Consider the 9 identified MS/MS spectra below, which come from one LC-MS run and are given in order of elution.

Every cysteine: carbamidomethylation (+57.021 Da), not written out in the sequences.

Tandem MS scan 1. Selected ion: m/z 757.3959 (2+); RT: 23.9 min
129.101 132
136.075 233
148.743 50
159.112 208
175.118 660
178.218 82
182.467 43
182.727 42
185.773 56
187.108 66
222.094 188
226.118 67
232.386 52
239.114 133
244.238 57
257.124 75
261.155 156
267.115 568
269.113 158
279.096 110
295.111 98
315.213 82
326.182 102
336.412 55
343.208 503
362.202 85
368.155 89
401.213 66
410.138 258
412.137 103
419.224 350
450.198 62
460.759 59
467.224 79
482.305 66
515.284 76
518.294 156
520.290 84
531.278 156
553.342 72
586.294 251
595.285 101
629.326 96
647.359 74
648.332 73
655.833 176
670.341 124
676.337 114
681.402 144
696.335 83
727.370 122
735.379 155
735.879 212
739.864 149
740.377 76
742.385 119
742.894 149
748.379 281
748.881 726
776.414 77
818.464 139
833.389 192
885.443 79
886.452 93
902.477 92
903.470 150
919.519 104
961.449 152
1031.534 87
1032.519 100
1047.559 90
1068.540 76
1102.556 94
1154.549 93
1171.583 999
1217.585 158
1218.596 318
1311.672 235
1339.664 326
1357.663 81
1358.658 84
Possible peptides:
1) SVRPLQHTQYER | near certain, 99%
Matched intensity: 49%
Backbone bonds with an ion: 8 of 11
Protein: Dolichyl-diphosphooligosaccharide--protein glycosyltransferase 48 kDa subunit (DDOST, P39656)
Protein positions: 409-420
Measured neutral mass: 1512.777 Da
Ions assigned: 136.075 imm(Y) | 159.112 a2 | 175.118 y1 | 187.108 b2 | 239.114 internal-HT | 315.213 a3 | 326.182 b3-NH3 | 343.208 b3 | 450.198 y3-NH3 | 467.224 y3 | 515.284 b9-H2O++ | 553.342 b5 | 586.294 y9++ | 595.285 y4 | 655.833 y10-NH3++ | 670.341 b11++ | 681.402 b6 | 696.335 y5 | 748.881 precursor-NH3++ | 818.464 b7 | 833.389 y6 | 902.477 b8-NH3 | 919.519 b8 | 961.449 y7 | 1047.559 b9 | 1154.549 y9-NH3 | 1171.583 y9 | 1311.672 a11 | 1339.664 b11

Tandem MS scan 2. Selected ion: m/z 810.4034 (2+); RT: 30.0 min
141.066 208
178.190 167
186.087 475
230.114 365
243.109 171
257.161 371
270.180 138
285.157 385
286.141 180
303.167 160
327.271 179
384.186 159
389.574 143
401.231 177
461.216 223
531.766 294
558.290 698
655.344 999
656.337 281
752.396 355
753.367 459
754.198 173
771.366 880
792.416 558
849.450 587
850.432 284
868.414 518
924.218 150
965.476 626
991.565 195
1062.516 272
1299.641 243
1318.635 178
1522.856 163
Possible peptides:
1) GGAVGGEKDPPPPGTQGV | very likely, 90%
Matched intensity: 70%
Backbone bonds with an ion: 8 of 17
Protein: Galactosylgalactosylxylosylprotein 3-beta-glucuronosyltransferase 3 (B3GAT3, O94766)
Protein positions: 172-189
Measured neutral mass: 1618.792 Da
Ions assigned: 186.087 b3 | 230.114 internal-TQ | 257.161 a4 | 285.157 b4 | 286.141 y3-NH3 | 303.167 y3 | 384.186 internal-PGTQ | 531.766 b12++ | 558.290 y6 | 655.344 y7 | 656.337 b8 | 752.396 y8 | 771.366 b9 | 849.450 y9 | 868.414 b10 | 965.476 b11 | 1062.516 b12 | 1299.641 b15-H2O | 1318.635 y14-NH3

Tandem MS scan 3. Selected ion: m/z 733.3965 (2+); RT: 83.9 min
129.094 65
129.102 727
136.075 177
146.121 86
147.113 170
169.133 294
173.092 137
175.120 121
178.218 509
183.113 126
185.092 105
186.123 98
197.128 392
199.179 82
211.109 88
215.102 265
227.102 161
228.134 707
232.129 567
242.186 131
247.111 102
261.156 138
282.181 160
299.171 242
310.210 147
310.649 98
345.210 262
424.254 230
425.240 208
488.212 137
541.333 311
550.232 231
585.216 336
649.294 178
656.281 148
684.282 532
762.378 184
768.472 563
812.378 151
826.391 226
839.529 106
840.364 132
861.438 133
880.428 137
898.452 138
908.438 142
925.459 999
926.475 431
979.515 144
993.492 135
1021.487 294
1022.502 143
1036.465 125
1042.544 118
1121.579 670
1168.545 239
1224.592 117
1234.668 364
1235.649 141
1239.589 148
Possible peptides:
1) LKPDEGGEVPVLNV | very likely, 85%
2) another sequence or form | long shot, 15%
Matched intensity: 35%
Backbone bonds with an ion: 6 of 13
Protein: ATP-binding cassette sub-family E member 1 (ABCE1, P61221)
Protein positions: 396-409
Measured neutral mass: 1464.778 Da
Ions assigned: 215.102 y2-NH3 | 232.129 y2 | 242.186 b2 | 310.210 internal-PVL | 345.210 y3 | 424.254 internal-PVLN | 425.240 internal-EVPV | 541.333 y5 | 585.216 internal-PDEGGE | 826.391 b8 | 908.438 b9-NH3 | 925.459 b9 | 1022.502 b10 | 1121.579 b11 | 1224.592 y12 | 1234.668 b12

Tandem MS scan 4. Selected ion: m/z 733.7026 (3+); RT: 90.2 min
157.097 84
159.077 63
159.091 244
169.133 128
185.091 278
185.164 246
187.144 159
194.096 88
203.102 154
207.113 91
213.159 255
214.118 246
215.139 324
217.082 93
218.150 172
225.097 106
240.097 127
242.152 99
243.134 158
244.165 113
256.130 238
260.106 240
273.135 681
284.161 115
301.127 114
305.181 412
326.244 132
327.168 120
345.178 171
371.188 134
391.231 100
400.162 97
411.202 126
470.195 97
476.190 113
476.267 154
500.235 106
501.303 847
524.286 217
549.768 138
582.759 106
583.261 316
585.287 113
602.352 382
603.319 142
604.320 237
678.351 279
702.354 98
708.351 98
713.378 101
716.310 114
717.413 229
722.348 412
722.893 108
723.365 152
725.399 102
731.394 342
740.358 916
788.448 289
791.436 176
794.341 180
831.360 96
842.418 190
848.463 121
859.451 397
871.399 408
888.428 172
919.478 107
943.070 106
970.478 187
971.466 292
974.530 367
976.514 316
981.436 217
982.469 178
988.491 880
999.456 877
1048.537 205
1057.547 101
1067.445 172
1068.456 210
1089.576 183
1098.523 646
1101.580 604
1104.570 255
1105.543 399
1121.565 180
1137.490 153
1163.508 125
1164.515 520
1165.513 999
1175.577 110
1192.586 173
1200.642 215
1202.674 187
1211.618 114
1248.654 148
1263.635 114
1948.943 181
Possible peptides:
1) SHSVLSEMQVIEQETPVSAK | near certain, 99%
Matched intensity: 47%
Backbone bonds with an ion: 14 of 19
Protein: ADP-ribosylation factor GTPase-activating protein 2 (ARFGAP2, Q8N6H7)
Protein positions: 317-336
Measured neutral mass: 2198.086 Da
Ions assigned: 159.077 internal-SA | 185.164 internal-VL-CO | 213.159 internal-VL | 215.139 internal-IE-CO | 217.082 internal-SE | 218.150 y2 | 225.097 b2 | 242.152 y5-H2O++ | 243.134 internal-IE | 260.106 internal-MQ | 284.161 internal-PVS | 305.181 y3 | 411.202 b4 | 500.235 b9++ | 501.303 y5 | 524.286 b5 | 549.768 b10++ | 602.352 y6 | 713.378 y7-H2O | 722.348 b7-H2O | 731.394 y7 | 740.358 b7 | 842.418 y8-NH3 | 859.451 y8 | 871.399 b8 | 970.478 y9-H2O | 971.466 y9-NH3 | 981.436 b9-H2O | 982.469 b18-H2O++ | 988.491 y9 | 999.456 b9 | 1098.523 b10 | 1101.580 y10 | 1200.642 y11 | 1211.618 b11

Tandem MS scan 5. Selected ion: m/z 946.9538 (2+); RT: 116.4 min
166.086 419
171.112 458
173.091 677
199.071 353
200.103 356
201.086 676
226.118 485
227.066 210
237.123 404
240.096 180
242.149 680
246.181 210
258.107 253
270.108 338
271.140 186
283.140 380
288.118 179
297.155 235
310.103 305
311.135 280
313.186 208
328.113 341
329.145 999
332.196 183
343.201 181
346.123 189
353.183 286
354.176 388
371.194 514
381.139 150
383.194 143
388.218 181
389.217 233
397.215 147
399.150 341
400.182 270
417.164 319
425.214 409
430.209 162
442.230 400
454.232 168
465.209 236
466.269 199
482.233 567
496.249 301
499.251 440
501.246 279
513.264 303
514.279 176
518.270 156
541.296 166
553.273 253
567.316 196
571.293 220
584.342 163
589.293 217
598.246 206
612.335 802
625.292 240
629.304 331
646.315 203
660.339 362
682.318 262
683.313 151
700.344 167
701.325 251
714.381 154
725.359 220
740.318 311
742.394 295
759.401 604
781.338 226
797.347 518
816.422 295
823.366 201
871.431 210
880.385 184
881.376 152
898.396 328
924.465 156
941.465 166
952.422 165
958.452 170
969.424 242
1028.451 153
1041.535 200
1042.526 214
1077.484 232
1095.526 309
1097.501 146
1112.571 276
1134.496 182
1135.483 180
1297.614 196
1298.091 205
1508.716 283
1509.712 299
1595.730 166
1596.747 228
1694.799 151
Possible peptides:
1) AVAEQLFGPQAQAEN[+0.9840]TAF | very likely, 85%
2) AVAEQLFGPQAQ[+0.9840]AENTAF | long shot, 10%
Same sequence; the site is what is uncertain.
Matched intensity: 42%
Backbone bonds with an ion: 11 of 17
Protein: Retinaldehyde-binding protein 1 (RLBP1, P12271)
Protein positions: 300-317
Measured neutral mass: 1891.893 Da
Ions assigned under the best match: 166.086 y1 | 171.112 b2 | 237.123 y2 | 242.149 b3 | 270.108 internal-N[+0.9840]TA-H2O | 271.140 internal-AQA | 283.140 internal-GPQ | 288.118 internal-N[+0.9840]TA | 297.155 internal-PQA | 311.135 internal-AEQ-H2O | 328.113 internal-EN[+0.9840]T-H2O | 329.145 internal-AEQ | 346.123 internal-EN[+0.9840]T | 353.183 b4-H2O | 354.176 internal-GPQA | 371.194 b4 | 389.217 internal-QLF | 400.182 internal-AQAE | 417.164 internal-AEN[+0.9840]T | 425.214 internal-PQAQ | 430.209 internal-FGPQ | 442.230 internal-AEQL | 496.249 internal-PQAQA | 499.251 b5 | 584.342 a6 | 612.335 b6 | 625.292 internal-PQAQAE | 759.401 b7 | 781.338 y7 | 816.422 b8 | 1041.535 b10 | 1077.484 y10 | 1112.571 b11 | 1134.496 y11

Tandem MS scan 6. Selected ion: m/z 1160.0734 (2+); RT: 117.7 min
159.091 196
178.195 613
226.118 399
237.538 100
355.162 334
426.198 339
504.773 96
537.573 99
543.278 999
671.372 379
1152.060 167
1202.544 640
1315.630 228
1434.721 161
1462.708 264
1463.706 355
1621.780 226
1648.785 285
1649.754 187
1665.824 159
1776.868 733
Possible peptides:
1) NREEMLLNSDIFWKPQEAV | very likely, 90%
Matched intensity: 74%
Backbone bonds with an ion: 5 of 18
Protein: 2-hydroxyacyl-CoA lyase 2 (ILVBL, A1L0T0)
Protein positions: 376-394
Measured neutral mass: 2318.132 Da
Ions assigned: 159.091 imm(W) | 226.118 internal-PQ | 355.162 internal-PQE | 426.198 internal-PQEA | 543.278 y5 | 671.372 y6 | 1202.544 b10 | 1315.630 b11 | 1462.708 b12 | 1463.706 b12 iso1 | 1648.785 b13 | 1776.868 b14

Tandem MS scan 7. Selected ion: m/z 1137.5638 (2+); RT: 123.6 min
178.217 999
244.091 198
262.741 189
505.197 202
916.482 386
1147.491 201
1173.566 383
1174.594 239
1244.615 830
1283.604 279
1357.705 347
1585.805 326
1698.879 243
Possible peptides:
1) NENFAIDLIAEQPVSEVETR | very likely, 90%
Matched intensity: 60%
Backbone bonds with an ion: 8 of 19
Protein: NADH dehydrogenase [ubiquinone] iron-sulfur protein 6, mitochondrial (NDUFS6, O75380)
Protein positions: 64-83
Measured neutral mass: 2273.113 Da
Ions assigned: 244.091 b2 | 505.197 b4 | 916.482 y8 | 1173.566 y10 | 1244.615 y11 | 1357.705 y12 | 1585.805 y14 | 1698.879 y15

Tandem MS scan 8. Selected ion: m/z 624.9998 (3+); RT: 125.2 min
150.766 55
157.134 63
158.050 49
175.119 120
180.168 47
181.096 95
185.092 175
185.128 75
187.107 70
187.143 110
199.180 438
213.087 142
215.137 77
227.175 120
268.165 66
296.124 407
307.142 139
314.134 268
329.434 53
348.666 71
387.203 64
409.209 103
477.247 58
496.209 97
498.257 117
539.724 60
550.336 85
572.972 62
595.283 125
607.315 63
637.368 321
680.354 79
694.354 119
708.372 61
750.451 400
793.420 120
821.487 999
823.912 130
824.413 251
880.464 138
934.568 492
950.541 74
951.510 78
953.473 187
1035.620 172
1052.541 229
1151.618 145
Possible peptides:
1) LLDSVGHVVLTDFGLCK | very likely, 90%
Matched intensity: 23%
Backbone bonds with an ion: 6 of 16
Protein: Serine/threonine-protein kinase Sgk3 (SGK3, Q96BR1)
Protein positions: 293-309
Measured neutral mass: 1871.978 Da
Ions assigned: 199.180 a2 | 227.175 b2 | 307.142 y2 | 477.247 y4 | 823.912 y15++ | 824.413 y15++ iso1 | 953.473 y8 | 1052.541 y9 | 1151.618 y10

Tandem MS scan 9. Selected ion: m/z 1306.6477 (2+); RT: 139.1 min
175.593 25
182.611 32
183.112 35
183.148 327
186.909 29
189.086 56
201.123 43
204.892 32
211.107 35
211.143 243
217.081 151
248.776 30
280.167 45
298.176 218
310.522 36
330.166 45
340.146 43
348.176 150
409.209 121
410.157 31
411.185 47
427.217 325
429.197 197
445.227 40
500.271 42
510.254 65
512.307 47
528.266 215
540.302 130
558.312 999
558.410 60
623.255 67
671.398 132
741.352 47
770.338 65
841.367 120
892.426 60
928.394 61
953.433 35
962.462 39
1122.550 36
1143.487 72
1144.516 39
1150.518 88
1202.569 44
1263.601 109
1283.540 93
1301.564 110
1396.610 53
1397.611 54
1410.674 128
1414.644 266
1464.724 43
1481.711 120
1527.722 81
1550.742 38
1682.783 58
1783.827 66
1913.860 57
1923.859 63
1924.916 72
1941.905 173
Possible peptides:
1) EVEAVIPDHCIFASNTSALPISEI | very likely, 90%
Matched intensity: 70%
Backbone bonds with an ion: 11 of 23
Protein: Trifunctional enzyme subunit alpha, mitochondrial (HADHA, P40939)
Protein positions: 461-484
Measured neutral mass: 2611.281 Da
Ions assigned: 183.148 internal-IP-CO | 189.086 internal-TS | 201.123 a2 | 211.107 b2-H2O | 211.143 internal-IP | 217.081 internal-SE | 280.167 internal-PIS-H2O | 298.176 internal-PIS | 330.166 a3 | 340.146 b3-H2O | 348.176 y3 | 411.185 b4-H2O | 427.217 internal-PISE | 429.197 b4 | 500.271 a5 | 510.254 b5-H2O | 528.266 b5 | 540.302 y5-H2O | 558.312 y5 | 623.255 internal-PDHCI | 671.398 y6 | 741.352 b13++ | 892.426 b16++ | 1150.518 b10 | 1263.601 b11 | 1410.674 b12 | 1481.711 b13 | 1550.742 b14-H2O | 1682.783 b15 | 1783.827 b16 | 1941.905 b18

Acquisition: Source organism: Homo sapiens. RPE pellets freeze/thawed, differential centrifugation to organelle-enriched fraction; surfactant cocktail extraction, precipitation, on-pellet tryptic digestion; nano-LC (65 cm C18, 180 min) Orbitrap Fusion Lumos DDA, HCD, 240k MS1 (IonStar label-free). Sample details: material: retinal pigment epithelium, organelle-enriched fraction; clinical group: early AMD (Minnesota Grading System stage 2). The digestion used trypsin. Run on Orbitrap Fusion Lumos.